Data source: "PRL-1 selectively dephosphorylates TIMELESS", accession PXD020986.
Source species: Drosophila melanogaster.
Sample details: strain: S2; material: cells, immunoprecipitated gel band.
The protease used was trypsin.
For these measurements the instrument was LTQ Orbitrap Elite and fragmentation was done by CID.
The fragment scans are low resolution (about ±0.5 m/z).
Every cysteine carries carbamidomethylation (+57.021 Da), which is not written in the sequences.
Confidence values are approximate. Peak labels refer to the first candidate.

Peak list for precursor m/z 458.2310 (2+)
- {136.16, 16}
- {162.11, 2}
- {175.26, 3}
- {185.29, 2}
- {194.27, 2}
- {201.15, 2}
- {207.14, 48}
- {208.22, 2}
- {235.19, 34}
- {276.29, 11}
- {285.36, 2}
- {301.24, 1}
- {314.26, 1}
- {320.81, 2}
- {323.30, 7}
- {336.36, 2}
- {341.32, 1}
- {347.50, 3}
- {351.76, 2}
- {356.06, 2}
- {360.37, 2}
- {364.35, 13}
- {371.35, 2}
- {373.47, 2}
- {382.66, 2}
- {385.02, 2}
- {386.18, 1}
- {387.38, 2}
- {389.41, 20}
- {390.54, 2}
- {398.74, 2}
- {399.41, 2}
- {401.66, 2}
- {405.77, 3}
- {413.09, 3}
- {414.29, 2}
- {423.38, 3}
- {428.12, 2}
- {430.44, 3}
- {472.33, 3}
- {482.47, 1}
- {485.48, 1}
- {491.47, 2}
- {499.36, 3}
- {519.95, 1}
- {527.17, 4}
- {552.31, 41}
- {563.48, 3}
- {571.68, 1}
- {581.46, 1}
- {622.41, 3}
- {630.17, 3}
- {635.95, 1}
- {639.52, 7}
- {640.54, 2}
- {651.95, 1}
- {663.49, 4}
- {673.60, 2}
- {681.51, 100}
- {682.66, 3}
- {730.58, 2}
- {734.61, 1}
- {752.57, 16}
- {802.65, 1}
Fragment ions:
175.26	y(1) +R
276.29	y(2) +T
389.41	y(3) +L
552.31	y(4) +Y
681.51	y(5) +E
752.57	y(6) +A
235.19	b(2) +YA
364.35	b(3) +E
663.49	y(5)-H2O
622.41	b(5)-H2O
207.14	a(2)
499.36	a(4)
390.54	y(3) isotope
682.66	y(5) isotope
What it could be: {"YAEYLTR": 0.99}
Modified residues: none | Elemental formula: C42H62N10O13 | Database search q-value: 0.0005 | Species: Drosophila melanogaster | Residues whose order the peaks leave open: none